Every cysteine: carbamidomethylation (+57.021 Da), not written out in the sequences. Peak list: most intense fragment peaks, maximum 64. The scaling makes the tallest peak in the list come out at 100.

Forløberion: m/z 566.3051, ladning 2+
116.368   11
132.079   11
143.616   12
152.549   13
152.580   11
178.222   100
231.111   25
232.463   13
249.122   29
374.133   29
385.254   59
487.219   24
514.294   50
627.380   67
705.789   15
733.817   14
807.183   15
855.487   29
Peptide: EFDLLEPLR [0.99]
Modifications: none; Monoisotopic mass: 1130.5972 Da; Bonds covered: 4 of 8; Precursor neutral mass: 1130.596 Da; Residues whose order the peaks leave open: E1-F2, D3-L4, P7-R9
Marked peaks: {"y5": 627.380, "y3": 385.254, "y4": 514.294, "b3-H2O": 374.133, "y7": 855.487, "a2": 249.122, "b4-H2O": 487.219}

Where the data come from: The biological material was derived from Mycolicibacterium smegmatis. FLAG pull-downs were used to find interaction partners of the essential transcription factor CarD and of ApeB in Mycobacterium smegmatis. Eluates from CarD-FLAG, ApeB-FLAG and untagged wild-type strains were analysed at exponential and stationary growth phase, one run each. Recorded for this sample: material: cells; genotype: wild type (untagged); time: stationary phase (24 h); medium: Middlebrook 7H9 with 0.2% glycerol and 0.05% Tween 80; extract: anti-FLAG immunoprecipitation eluate. Digest: trypsin. Fragment spectra were generated by HCD and measured on Orbitrap Fusion Lumos.